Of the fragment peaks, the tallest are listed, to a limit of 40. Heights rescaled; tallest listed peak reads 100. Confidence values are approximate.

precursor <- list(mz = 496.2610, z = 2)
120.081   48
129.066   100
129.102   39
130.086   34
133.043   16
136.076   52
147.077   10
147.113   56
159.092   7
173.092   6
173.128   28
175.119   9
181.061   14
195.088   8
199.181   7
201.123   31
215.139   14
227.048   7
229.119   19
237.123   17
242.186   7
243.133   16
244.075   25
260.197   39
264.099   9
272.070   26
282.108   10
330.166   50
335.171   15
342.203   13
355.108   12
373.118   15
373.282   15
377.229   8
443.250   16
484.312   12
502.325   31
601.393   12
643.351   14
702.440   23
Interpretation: EC[Carbamidomethyl]TVEIIK (0.99)
Calculated mass: 990.5056 Da
Matched intensity: 45%
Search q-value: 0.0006
From protein: M18 family aminopeptidase (TDE_2589, Q73K28)
Location: 41-48
Precursor neutral mass: 990.507 Da
Residues the ladder does not order: E1-C2
Matched peaks: 129.102 y1-H2O, 130.086 y1-NH3, 133.043 immonium C(cam), 147.113 y1, 242.186 y2-H2O, 260.197 y2, 272.070 b2-H2O, 330.166 TVE internal, 342.203 VEI internal, 373.118 b3-H2O, 373.282 y3, 443.250 TVEI internal, 484.312 y4-H2O, 502.325 y4, 601.393 y5, 702.440 y6

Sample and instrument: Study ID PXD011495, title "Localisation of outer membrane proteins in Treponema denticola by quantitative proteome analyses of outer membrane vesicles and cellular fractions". Species of origin: Treponema denticola ATCC 35405. Conditions of this sample: strain: ATCC 35405. Digested with trypsin. Spectra were acquired by HCD fragmentation; the instrument was Q Exactive.